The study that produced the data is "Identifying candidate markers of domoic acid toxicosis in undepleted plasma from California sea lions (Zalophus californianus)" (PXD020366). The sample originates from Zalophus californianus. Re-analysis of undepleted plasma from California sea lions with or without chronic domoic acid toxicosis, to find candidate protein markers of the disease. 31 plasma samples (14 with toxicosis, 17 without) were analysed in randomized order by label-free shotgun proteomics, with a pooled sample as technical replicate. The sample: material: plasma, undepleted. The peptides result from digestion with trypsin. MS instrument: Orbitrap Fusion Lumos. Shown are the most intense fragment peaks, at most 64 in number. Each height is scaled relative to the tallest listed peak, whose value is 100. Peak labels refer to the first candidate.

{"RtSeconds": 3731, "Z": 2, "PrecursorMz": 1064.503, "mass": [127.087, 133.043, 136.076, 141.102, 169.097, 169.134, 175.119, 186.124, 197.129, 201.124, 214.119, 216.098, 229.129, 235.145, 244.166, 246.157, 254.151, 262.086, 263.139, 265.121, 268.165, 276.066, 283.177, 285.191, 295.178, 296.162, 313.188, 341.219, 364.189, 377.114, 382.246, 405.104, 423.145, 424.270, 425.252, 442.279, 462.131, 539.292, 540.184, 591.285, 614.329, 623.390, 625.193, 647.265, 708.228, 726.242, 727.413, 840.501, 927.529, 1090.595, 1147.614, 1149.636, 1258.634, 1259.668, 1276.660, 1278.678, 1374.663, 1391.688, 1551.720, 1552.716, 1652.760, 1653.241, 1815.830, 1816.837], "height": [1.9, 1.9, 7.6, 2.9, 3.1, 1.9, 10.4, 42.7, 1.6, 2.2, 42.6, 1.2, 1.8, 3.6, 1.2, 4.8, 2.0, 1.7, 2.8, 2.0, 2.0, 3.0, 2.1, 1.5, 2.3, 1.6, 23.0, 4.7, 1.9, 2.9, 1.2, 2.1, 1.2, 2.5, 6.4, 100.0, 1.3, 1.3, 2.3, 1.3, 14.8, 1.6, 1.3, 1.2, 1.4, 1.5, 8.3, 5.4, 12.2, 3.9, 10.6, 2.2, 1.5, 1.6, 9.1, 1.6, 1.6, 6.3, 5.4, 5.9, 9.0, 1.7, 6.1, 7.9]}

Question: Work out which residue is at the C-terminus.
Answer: Arginine, symbol R.

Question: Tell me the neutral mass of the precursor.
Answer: Multiplying (m/z − 1.00728) by 2 gives a neutral mass of 2126.991 Da.

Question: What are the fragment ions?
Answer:
- imm. C(cam), 133.043
- imm. Y, 136.076
- int PV-CO, 169.134
- y1, 175.119
- a2, 186.124
- int PV, 197.129
- int SL, 201.124
- b2, 214.119
- y2-NH3, 229.129
- int VY-CO, 235.145
- y2, 246.157
- int TC(+57.02), 262.086
- int VY, 263.139
- int YT, 265.121
- int PVA, 268.165
- int C(+57.02)D, 276.066
- a3, 285.191
- b3-H2O, 295.178
- b3-NH3, 296.162
- b3, 313.188
- int VYT, 364.189
- int TC(+57.02)D, 377.114
- y4-H2O, 424.270
- y4-NH3, 425.252
- y4, 442.279
- int C(+57.02)DEG, 462.131
- y5-H2O, 539.292
- y6, 614.329
- y7, 727.413
- y8, 840.501
- y9, 927.529
- y10, 1090.595
- y11, 1147.614
- y12, 1276.660
- y13-NH3, 1374.663
- y13, 1391.688
- y14, 1551.720
- y14 isotope, 1552.716
- y15, 1652.760
- y16, 1815.830
- y16 isotope, 1816.837

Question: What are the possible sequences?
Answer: NVVYTC(+57.02)DEGYSLIGDPVAR 99%

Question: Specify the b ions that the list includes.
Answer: b2 and b3.

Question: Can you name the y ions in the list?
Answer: y1, y2, y4, y6, y7, y8, y9, y10, y11, y12, y13, y14, y15 and y16.